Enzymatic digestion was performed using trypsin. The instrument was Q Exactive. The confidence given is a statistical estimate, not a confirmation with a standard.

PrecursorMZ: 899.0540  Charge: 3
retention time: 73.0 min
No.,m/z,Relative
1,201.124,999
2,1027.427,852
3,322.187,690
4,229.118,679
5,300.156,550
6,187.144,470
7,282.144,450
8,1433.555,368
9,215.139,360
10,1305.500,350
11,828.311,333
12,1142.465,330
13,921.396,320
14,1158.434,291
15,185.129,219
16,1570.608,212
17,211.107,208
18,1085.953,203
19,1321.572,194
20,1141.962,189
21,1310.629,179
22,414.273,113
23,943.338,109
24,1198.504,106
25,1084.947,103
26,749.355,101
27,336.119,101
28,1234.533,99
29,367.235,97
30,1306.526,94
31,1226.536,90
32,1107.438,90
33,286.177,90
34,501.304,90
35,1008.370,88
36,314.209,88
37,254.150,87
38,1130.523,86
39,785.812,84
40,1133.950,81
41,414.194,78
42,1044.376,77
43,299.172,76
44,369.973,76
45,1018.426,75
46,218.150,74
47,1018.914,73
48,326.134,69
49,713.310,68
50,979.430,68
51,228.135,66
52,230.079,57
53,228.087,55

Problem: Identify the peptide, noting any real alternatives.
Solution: EVALNDPDGTLHQFNTDAC(cam)C(cam)DFR (prob. 0.99)

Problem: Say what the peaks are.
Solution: y2 322.187, y6 828.311, y7 943.338, y9 1158.434, y10 1305.500, y11 1433.555, y12 1570.608, y12^2+ 785.812, y15^2+ 921.396, y17^2+ 1027.427, y18^2+ 1084.947, y19^2+ 1141.962, y20^2+ 1198.504, b2 229.118, b3 300.156, y17-H2O^2+ 1018.426, y17-NH3^2+ 1018.914, b2-H2O 211.107, b3-H2O 282.144, a2 201.124, int AL 185.129, int TL-CO 187.144, int TL 215.139, int LN 228.135, int ND 230.079, int ALN 299.172, y19^2+ 13C 1142.465